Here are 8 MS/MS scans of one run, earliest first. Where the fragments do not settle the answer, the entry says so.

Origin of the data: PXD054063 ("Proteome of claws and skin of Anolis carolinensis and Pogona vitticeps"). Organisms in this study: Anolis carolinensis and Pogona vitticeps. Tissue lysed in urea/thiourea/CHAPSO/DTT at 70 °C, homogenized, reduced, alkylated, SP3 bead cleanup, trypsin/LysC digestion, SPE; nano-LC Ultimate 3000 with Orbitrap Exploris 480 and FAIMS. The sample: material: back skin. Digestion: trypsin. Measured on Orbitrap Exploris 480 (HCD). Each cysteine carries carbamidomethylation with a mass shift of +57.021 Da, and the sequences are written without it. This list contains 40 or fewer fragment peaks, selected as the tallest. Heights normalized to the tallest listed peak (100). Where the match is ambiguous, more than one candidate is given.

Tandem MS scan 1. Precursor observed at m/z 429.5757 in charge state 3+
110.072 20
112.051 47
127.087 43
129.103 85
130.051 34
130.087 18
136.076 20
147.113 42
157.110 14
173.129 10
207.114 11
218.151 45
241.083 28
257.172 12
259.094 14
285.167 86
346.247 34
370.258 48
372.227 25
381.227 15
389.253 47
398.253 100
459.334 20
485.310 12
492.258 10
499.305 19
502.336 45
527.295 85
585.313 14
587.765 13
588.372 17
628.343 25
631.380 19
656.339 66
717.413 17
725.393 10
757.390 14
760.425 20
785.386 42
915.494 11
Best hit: RQLEEEIK[Carbamyl]AK
Chance of being right: 0.90
Mass error: +4.9 ppm
Backbone bonds with an ion: 8 of 9
Fragment assignments:
129.103: y1-H2O
130.087: y1-NH3
147.113: y1
218.151: y2
241.083: internal EE-H2O
257.172: a2
259.094: internal EE
285.167: b2
370.258: a3
372.227: y3-NH3
381.227: b3-NH3
389.253: y3
398.253: b3
485.310: y4-NH3
499.305: a4
502.336: y4
527.295: b4
628.343: a5
631.380: y5
656.339: b5
757.390: a6
760.425: y6
785.386: b6

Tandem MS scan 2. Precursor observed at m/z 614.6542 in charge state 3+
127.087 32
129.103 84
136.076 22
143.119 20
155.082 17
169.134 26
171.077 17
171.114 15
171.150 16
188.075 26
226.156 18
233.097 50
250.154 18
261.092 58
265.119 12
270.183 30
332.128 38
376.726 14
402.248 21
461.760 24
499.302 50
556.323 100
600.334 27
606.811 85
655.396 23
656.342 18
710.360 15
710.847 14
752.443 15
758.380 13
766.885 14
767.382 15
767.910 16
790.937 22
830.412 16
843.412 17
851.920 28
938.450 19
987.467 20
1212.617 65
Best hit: MEAVVVPKEEEPEVQK via the M+1 peak
Chance of being right: 0.90
Backbone bonds with an ion: 6 of 15
Source protein: Titin (TTN, A0ABM5EUM0)
Fragment assignments:
129.103: y1-H2O
233.097: a2
261.092: b2
270.183: internal AVV
332.128: b3
600.334: y5
606.811: y10++
656.342: y11++
790.937: y14++
987.467: y8
1212.617: y10

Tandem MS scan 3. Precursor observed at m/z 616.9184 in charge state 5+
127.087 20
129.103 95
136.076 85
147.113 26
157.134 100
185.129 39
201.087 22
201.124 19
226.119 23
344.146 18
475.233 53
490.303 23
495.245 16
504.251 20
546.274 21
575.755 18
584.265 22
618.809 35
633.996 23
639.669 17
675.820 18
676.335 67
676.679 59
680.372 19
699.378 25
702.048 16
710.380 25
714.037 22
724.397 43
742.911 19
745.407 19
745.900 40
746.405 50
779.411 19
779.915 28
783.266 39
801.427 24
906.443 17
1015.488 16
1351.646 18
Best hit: ALQEAHQQTLDDLQAEEDKVNTLTK[Carbamyl]AK
Chance of being right: 0.35
Fragment assignments:
129.103: y1-H2O
147.113: y1
157.134: a2
185.129: b2
201.124: y2-NH3
344.146: internal LDD
490.303: y4
495.245: b9-H2O++
504.251: b9++
675.820: b12++
745.407: y13++
906.443: b8

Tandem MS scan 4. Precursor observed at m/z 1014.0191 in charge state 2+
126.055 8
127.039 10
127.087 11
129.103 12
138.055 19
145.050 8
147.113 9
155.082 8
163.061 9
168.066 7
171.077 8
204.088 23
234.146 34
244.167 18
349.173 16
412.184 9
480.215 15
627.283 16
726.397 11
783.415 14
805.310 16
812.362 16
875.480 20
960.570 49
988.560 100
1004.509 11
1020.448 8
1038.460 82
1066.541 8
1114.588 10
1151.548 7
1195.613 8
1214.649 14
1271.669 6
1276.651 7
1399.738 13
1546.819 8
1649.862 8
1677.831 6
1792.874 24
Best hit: YRVLNASAIPEGQFMDSK via the M+1 peak
Chance of being right: 0.99
Backbone bonds with an ion: 9 of 17
Fragment assignments:
129.103: y1-H2O
147.113: y1
234.146: y2
349.173: y3
412.184: internal PEGQ
480.215: y4
627.283: y5
812.362: y7
875.480: b8
960.570: a9
988.560: b9
1004.509: p-H2O++
1020.448: y9-H2O
1038.460: y9
1151.548: y10
1214.649: b11
1271.669: b12
1399.738: b13
1546.819: b14
1649.862: a15
1677.831: b15
1792.874: b16

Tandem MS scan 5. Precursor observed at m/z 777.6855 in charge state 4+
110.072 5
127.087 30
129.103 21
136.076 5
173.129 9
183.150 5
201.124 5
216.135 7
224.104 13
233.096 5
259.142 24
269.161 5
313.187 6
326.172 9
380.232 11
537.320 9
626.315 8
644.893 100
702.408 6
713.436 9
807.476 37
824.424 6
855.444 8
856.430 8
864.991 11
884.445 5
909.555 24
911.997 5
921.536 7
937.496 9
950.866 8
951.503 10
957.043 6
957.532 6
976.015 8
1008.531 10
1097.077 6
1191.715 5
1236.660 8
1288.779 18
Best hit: SK[Carbamyl]PSKPSEPTLALDPIDPPGKPVPLNITR
Chance of being right: 0.25
Other possibilities: SKPSK[Carbamyl]PSEPTLALDPIDPPGKPVPLNITR - 0.15
Fragment assignments (first sequence):
216.135: internal SK
259.142: b2
269.161: internal K[Carbamyl]P
313.187: internal PSK
326.172: internal LDP
380.232: internal PPGK
626.315: internal PSKPSE
644.893: y12++
702.408: y13++
713.436: y6
807.476: y15++
864.991: y16++
884.445: b8
909.555: y8
921.536: y17++
957.043: y18++
1191.715: y11
1288.779: y12

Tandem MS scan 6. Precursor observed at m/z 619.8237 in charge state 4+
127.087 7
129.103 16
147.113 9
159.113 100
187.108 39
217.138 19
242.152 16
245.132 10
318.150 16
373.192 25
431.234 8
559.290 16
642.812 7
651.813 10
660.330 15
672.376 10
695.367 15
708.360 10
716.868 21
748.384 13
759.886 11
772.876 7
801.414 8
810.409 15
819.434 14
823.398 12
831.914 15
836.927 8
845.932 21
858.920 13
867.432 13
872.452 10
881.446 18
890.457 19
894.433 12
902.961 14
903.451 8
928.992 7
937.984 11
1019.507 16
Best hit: SVMLQIAATELEK[Carbamyl]EAASKEQEK
Chance of being right: 0.80
Fragment assignments:
129.103: y1-H2O
147.113: y1
159.113: a2
187.108: b2
217.138: internal ML-CO
242.152: internal LQ
245.132: internal ML
318.150: b3
373.192: internal MLQ
431.234: b4
559.290: b5
651.813: y11-NH3++
660.330: y11++
672.376: b6
708.360: y12-NH3++
716.868: y12++
748.384: y6
772.876: y13-NH3++
801.414: y7-H2O
819.434: y7
823.398: y14-NH3++
831.914: y14++
858.920: y15-NH3++
867.432: y15++
872.452: y8-H2O
890.457: y8
894.433: y16-NH3++
902.961: y16++
1019.507: y9

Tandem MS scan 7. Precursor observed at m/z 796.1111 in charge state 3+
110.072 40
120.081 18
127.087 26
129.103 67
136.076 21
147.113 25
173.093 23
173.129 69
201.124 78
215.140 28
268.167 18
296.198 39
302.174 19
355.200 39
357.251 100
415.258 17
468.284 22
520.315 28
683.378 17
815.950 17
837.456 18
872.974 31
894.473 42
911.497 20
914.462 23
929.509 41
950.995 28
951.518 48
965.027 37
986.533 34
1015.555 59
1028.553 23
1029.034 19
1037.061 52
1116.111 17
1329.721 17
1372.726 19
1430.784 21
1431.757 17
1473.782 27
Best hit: LSITALNSLTGEFKGK[Carbamyl]YYPLK
Chance of being right: 0.85
Mass error: +7.1 ppm
Backbone bonds with an ion: 12 of 20
Source protein: Creatine kinase M-type (CKM, A0A6J0T6F6)
Fragment assignments:
120.081: immonium F
129.103: y1-H2O
136.076: immonium Y
147.113: y1
173.093: internal TA
173.129: a2
201.124: b2
215.140: internal IT
296.198: b3-H2O
302.174: internal SIT
357.251: y3
415.258: b4
468.284: b5-H2O
520.315: y4
683.378: y5
837.456: y14++
894.473: y15++
911.497: y7
986.533: y17++
1028.553: y18-NH3++
1037.061: y18++
1329.721: b13-H2O
1372.726: y11
1473.782: y12

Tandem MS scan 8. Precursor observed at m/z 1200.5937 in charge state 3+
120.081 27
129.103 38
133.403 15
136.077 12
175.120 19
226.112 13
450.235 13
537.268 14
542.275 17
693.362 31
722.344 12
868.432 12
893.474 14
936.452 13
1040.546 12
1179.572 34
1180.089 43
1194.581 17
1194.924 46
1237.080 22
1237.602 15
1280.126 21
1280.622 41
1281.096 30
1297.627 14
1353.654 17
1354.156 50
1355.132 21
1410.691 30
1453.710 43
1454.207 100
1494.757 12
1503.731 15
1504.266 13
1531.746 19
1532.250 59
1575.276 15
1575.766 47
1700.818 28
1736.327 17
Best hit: KASYSGVSLFSN[Deamidated]PVQYWEIQPSSFRCIYER
Chance of being right: 0.45
Other possibilities: KASYSGVSLFSNPVQYWEIQ[Deamidated]PSSFRCIYER - 0.30
Fragment assignments (first sequence):
120.081: immonium F
136.077: immonium Y
175.120: y1
450.235: b4
537.268: b5
693.362: b7
893.474: b9
1040.546: b10
1179.572: y18++
1194.581: p-H2O+++
1194.924: p-NH3+++
1237.080: y19++
1280.622: y20++
1354.156: y21++
1410.691: y22++
1454.207: y23++
1503.731: y24++
1532.250: y25++
1575.766: y26++
1700.818: y28++
1736.327: y29++